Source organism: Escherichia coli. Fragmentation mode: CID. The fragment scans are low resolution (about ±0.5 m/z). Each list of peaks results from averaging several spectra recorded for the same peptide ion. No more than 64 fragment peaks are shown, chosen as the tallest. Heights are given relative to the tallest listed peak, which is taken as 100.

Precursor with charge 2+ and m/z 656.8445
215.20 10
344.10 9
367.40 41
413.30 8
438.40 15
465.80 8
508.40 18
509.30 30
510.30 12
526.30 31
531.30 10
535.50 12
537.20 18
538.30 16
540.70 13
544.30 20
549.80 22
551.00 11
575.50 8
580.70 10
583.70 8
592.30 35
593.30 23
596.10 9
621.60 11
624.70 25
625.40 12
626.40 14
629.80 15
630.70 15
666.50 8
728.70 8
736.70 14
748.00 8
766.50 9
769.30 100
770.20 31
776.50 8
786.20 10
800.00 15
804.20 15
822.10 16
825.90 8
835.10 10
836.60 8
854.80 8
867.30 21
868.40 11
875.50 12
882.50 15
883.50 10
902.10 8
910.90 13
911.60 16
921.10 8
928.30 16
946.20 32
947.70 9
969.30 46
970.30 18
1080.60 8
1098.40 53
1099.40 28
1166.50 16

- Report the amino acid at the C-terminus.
  K = lysine.

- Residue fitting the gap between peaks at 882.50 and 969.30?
  Observed 86.80, residue mass 87.03, matched to serine (S).

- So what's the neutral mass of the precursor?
  Result 1311.674 Da; calc: (m/z − 1.00728) × 2.

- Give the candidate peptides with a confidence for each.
  TLESILM(ox)AAGYK
Certainty: confident

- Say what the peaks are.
  b2+: 215.20
b3+: 344.10
y3+: 367.40
b4-H2O+: 413.30
y4+: 438.40
y5+: 509.30
y5+ iso1: 510.30
b5-H2O+: 526.30
b5+: 544.30
y10++: 549.80
y7+: 769.30
y7+ iso1: 770.20
a7+: 776.50
b7+: 804.20
b8+: 875.50
y8+: 882.50
y8+ iso1: 883.50
b9-H2O+: 928.30
b9+: 946.20
y9+: 969.30
y9+ iso1: 970.30
y10-H2O+: 1080.60
y10+: 1098.40
y10+ iso1: 1099.40
b11+: 1166.50

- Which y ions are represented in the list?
  y3, y4, y5, y7, y8, y9 and y10.

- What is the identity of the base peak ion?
  The signal at m/z 769.30 is annotated y7+: the last 7 residues (LMAAGYK), charge 1+.